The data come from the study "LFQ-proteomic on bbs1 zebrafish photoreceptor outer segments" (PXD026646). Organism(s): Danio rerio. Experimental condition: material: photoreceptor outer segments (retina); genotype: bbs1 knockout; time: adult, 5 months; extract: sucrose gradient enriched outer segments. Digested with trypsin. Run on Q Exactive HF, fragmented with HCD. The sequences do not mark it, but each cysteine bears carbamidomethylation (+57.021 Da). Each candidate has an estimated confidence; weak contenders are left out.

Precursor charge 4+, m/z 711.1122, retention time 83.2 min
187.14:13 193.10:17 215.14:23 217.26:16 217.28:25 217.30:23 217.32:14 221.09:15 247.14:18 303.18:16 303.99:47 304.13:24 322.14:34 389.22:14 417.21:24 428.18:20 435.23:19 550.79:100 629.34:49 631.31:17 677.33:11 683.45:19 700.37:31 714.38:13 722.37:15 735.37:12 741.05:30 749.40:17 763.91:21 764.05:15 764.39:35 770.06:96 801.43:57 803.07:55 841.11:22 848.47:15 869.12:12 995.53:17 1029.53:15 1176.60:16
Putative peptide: GYTLVSGGTDNHLVLVDLRPQGMDGAR 90%
PTMs: none | Theoretical neutral mass: 2840.4239 Da | Precursor error: -1.5 ppm | Intensity explained: 52% | Bonds covered: 11 of 26 | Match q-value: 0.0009 | From protein: glycine hydroxymethyltransferase (shmt2, A9LDD9) | Residues: 357-383 | Order not fixed by the main ion series: G1-Y2, T9-L13, V16-D17, L18-D24, G25-R27
Annotation: 187.14 (int. TL-CO), 193.10 (a2), 215.14 (int. TL), 221.09 (b2), 303.18 (y3), 304.13 (b3-H2O), 322.14 (b3), 417.21 (b4-H2O), 435.23 (b4), 550.79 (y10++), 714.38 (y13++), 735.37 (b8), 741.05 (y21+++), 763.91 (y14++), 764.39 (b15++), 770.06 (y22+++), 803.07 (y23+++)
Likely also present: VFFDLTAGGSPVGR, 2+, precursor 711.87. Ions: 247.14 (b2), 629.34 (y7), 700.37 (y8), 801.43 (y9), 1029.53 (y11), 1176.60 (y12)